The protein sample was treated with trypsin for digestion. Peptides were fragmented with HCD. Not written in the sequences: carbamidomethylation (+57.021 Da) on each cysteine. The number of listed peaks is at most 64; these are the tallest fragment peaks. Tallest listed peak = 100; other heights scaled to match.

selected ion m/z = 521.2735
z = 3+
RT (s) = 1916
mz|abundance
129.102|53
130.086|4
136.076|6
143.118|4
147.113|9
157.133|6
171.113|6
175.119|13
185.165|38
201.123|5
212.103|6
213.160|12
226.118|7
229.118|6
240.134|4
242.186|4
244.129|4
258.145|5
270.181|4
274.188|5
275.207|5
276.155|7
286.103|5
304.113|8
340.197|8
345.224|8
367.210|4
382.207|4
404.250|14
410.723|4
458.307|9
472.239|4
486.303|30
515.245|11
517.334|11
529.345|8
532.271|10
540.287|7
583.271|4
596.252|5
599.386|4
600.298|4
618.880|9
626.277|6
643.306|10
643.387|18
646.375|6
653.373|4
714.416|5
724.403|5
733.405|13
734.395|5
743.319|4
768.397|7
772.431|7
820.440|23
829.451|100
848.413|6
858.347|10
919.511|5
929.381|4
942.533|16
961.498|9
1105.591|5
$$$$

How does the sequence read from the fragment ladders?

Taking the precursor at m/z 521.2735 with its charge of 3+, we get a neutral mass of 1560.799 Da.

y ladder as read from the C-terminus, with water plus a proton (19.018) as the base:
y1 147.113: +128.095 = K
y2 276.155: +129.042 = E
y3 404.250: +128.095 = K
y4 517.334: +113.084 = L/I
y5 646.375: +129.041 = E
y6 733.405: +87.030 = S
y7 820.440: +87.035 = S
y8 919.511: +99.071 = V
MH+ exceeds the last y ion by 642.29, corresponding to unidentified residues

b series (read from the N-terminus; start 1.007, a proton):
b? 515.245: +514.238 = unidentified residues
b? 643.306: +128.061 = Q

Together the steps give [gap 514.238]QVSSELKEK, with each open stretch written as its mass. Read L as L or I.

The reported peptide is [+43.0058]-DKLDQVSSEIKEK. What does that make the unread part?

514.238 Da is [+43.0058]-DKLD, whose residues add up to 514.239.
Total: 1560.800 Da calculated, 1560.799 Da from the precursor.

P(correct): 0.99
Fragment matches:
* 129.102 = y1-H2O+
* 130.086 = y1-NH3+
* 147.113 = y1+
* 258.145 = y2-H2O+
* 276.155 = y2+
* 286.103 = internal SSE-H2O
* 304.113 = internal SSE
* 367.210 = y6++
* 382.207 = b3-H2O+
* 404.250 = y3+
* 410.723 = y7++
* 515.245 = b4+
* 517.334 = y4+
* 626.277 = b5-NH3+
* 643.306 = b5+
* 646.375 = y5+
* 733.405 = y6+
* 820.440 = y7+
* 919.511 = y8+